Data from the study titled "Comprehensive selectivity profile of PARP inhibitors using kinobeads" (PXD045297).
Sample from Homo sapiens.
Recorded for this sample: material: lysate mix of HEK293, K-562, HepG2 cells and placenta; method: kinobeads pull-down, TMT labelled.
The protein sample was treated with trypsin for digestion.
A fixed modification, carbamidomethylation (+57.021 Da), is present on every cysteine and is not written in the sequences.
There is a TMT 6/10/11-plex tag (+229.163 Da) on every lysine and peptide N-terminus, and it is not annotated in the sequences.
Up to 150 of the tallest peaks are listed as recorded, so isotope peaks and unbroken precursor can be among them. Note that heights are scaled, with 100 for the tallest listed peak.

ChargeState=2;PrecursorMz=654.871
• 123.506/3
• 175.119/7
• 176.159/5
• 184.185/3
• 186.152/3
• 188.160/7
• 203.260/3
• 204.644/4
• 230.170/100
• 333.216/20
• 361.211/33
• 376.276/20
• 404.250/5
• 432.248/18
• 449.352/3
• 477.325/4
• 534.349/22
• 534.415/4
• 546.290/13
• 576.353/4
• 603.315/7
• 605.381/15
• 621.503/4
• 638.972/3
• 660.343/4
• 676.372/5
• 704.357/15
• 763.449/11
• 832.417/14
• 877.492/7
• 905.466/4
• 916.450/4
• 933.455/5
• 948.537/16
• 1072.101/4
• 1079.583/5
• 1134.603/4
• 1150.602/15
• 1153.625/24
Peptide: MANGTAGTK
Reliability: high, 99%
Modified residues: only the fixed ones
Elemental formula: C49[13C]8H99N13[15N]2O17S
Calculated mass: 1307.7273 Da
Taxon: Homo sapiens
Peaks accounted for: 376.28: y1 | 477.33: y2 | 534.35: y3 | 605.38: y4 | 763.45: y6 | 877.49: y7 | 948.54: y8 | 361.21: b1 | 432.25: b2 | 546.29: b3 | 603.32: b4 | 704.36: b5 | 832.42: b7 | 933.46: b8 | 916.45: b8-NH3 | 333.22: a1 | 404.25: a2 | 905.47: a8 | 230.17: intact tag